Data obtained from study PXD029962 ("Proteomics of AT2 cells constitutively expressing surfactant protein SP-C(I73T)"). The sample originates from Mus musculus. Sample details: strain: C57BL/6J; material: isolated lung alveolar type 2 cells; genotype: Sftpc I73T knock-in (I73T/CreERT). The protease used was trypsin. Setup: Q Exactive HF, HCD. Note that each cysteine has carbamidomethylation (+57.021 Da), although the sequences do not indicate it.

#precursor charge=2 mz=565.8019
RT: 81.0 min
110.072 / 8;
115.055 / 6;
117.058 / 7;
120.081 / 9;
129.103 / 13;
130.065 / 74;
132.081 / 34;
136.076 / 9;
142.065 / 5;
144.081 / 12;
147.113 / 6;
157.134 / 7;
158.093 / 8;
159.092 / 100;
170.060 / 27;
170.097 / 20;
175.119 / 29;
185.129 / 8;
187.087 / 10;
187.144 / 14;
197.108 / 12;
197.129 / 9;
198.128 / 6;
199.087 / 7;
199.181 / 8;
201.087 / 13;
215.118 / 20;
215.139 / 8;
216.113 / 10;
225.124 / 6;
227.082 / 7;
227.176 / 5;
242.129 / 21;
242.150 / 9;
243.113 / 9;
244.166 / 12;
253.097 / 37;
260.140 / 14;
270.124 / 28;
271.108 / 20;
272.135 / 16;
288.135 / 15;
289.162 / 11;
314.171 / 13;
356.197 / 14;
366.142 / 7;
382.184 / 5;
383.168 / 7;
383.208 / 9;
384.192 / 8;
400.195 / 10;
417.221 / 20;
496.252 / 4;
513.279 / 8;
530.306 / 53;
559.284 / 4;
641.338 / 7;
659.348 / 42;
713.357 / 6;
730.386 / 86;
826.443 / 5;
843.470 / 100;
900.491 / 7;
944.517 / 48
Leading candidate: WTLAELQNR [99%]
Share of listed intensity explained: 59%
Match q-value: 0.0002
Organism: Mus musculus
Precursor neutral mass: 1129.589 Da
Order taken from the database: none
Fragment annotation:
843.470 y7
159.092 imm(W)
730.386 y6
530.306 y4
944.517 y8
659.348 y5
175.119 y1
270.124 b2-18
417.221 y3
272.135 y2-17
288.135 b2
187.144 TL-28 internal
260.140 a2
314.171 LAE internal
201.087 AE internal
289.162 y2
400.195 y3-17
383.208 b3-18
242.150 LQ internal
197.129 TL-18 internal
185.129 LA internal
513.279 y4-17
215.139 TL internal
158.093 y1-17
641.338 y5-18
157.134 LA-28 internal
713.357 y6-17
826.443 y7-17